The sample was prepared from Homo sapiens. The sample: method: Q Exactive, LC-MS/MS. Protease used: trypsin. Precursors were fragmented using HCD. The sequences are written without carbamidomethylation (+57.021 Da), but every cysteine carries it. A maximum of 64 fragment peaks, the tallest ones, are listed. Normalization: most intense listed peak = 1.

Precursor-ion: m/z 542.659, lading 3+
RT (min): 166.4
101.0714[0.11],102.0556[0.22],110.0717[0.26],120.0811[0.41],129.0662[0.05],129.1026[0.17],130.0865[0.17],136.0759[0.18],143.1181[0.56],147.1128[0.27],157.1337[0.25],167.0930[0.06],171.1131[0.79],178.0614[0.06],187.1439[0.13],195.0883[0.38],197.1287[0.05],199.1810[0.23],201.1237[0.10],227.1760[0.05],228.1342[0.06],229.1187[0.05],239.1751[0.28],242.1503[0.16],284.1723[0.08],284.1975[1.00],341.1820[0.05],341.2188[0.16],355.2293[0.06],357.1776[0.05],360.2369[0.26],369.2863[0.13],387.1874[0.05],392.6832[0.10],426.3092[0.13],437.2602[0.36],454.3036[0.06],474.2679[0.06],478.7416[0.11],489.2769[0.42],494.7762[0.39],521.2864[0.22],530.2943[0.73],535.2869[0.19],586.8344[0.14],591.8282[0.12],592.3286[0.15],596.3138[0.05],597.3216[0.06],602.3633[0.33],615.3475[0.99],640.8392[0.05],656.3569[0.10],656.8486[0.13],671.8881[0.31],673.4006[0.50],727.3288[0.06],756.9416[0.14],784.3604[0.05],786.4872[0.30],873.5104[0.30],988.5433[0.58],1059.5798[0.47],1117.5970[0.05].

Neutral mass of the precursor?
Multiplying (m/z − 1.00728) by 3 gives a neutral mass of 1624.955 Da.

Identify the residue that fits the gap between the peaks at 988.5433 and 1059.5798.
It works out to 71.0365, which fits alanine (A) (residue mass 71.0371).

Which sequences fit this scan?
LGLLGLAN(deam)SLAIEGRK
How sure: 0.99

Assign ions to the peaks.
102.0556 Imm-E | 129.1026 y1-H2O | 130.0865 y1-NH3 | 143.1181 a2 | 147.1128 y1 | 171.1131 b2 | 199.1810 int(LL-CO) | 201.1237 int(SL) | 227.1760 int(LL) | 242.1503 int(GLA) | 284.1975 b3 | 341.2188 int(GLLG) | 357.1776 int(GLAN(deam)) | 360.2369 y3 | 387.1874 int(LAN(deam)S) | 426.3092 a5 | 437.2602 y8²⁺ | 454.3036 b5 | 489.2769 y4 | 494.7762 y9²⁺ | 521.2864 y10-H2O²⁺ | 530.2943 y10²⁺ | 586.8344 y11²⁺ | 602.3633 y5 | 615.3475 y12²⁺ | 671.8881 y13²⁺ | 673.4006 y6 | 756.9416 y15²⁺ | 786.4872 y7 | 873.5104 y8 | 988.5433 y9 | 1059.5798 y10

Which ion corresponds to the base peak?
m/z 284.1975 corresponds to b3, i.e. the first 3 residues (LGL), charge 1+.

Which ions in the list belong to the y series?
y1, y3, y4, y5, y6, y7, y8, y9, y10, y11, y12, y13 and y15.

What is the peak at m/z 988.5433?
At m/z 988.5433 the ion is y9, which denotes the last 9 residues (NSLAIEGRK), charge 1+.